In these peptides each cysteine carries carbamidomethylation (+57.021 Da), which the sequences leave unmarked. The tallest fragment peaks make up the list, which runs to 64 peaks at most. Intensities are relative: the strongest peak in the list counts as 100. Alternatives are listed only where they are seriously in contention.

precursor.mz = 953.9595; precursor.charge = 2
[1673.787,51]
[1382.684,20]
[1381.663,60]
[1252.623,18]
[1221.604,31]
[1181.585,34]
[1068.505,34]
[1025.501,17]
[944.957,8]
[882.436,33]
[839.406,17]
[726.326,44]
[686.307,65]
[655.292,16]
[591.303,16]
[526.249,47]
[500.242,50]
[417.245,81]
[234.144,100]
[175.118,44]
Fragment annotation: y2+ 234.144, b6+ 686.307, b12+ 1381.663, b14+ 1673.787, b4+ 500.242, y4+ 526.249, y6+ 726.326, b9+ 1068.505, b10+ 1181.585, b8+ 882.436, y10+ 1221.604, b11+ 1252.623, y7+ 839.406, y8+ 1025.501, b10++ 591.303, y5+ 655.292, precursor-H2O++ 944.957
Top hit: LRDDGEPVWLAEYESK - 0.99
Calculated monoisotopic mass: 1905.9109 Da | Explained intensity: 82% | Bonds covered: 8 of 15 | From protein: NADH-quinone oxidoreductase subunit F (nuoF, Q88FH3) | Precursor neutral mass: 1905.904 Da | Stretches of unproven order: L1-D4, G5-E6, P7-V8, Y13-E14, S15-K16

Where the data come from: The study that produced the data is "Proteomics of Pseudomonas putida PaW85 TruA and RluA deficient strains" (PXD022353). The biological material was derived from Pseudomonas putida KT2440. Experimental condition: strain: PaW85 (KT2440 isogenic); material: whole cells; genotype: wild type; medium: M9 glucose + casamino acids; time: mid-log phase. Cleaved with trypsin. Analysis was carried out on LTQ Orbitrap XL.